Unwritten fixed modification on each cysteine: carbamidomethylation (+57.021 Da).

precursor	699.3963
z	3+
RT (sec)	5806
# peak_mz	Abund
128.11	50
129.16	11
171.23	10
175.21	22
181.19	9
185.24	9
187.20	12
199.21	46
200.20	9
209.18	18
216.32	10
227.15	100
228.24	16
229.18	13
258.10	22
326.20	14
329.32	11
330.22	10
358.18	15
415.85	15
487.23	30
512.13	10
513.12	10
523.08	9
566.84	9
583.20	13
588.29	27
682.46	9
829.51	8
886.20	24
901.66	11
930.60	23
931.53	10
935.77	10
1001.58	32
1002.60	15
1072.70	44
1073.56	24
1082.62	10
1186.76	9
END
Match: (+42.01)-LAVGEALTNIAATQIGDIKR
Confidence: 85%
Lower-ranked matches: -
Molecular formula: C91H158N26O30
Theoretical neutral mass: 2095.1637 Da
Share of listed intensity explained: 62%
Cleavages seen: 10 of 19
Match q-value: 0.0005
Neutral mass: 2095.167 Da
Order not shown by the fragments: L1-A2, G4-E5, L7-I10, Q14-I15, G16-K19
Explained peaks:
m/z 128.11: a1
m/z 175.21: y1
m/z 199.21: a2
m/z 227.15: b2
m/z 326.20: b3
m/z 512.13: b5
m/z 583.20: b6
m/z 588.29: y5
m/z 829.51: y7
m/z 886.20: y17²⁺
m/z 930.60: y8
m/z 931.53: y8 iso1
m/z 935.77: y18²⁺
m/z 1001.58: y9
m/z 1002.60: y9 iso1
m/z 1072.70: y10
m/z 1073.56: y10 iso1

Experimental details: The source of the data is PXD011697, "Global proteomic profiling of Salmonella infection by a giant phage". Species: Salmonella phage SPN3US. Cells pelleted, boiled in SDS buffer, separated on 12% SDS-PAGE, each lane cut into six slices, reduced (TCEP), alkylated (iodoacetamide), trypsin digested in gel; HPLC-ESI-MS/MS on Orbitrap Fusion Lumos. Sample details: material: cells; medium: M9CA medium with glucose. The sample was digested using trypsin. Measured on Orbitrap Fusion Lumos. Expect fragment mass errors of up to 0.5 m/z.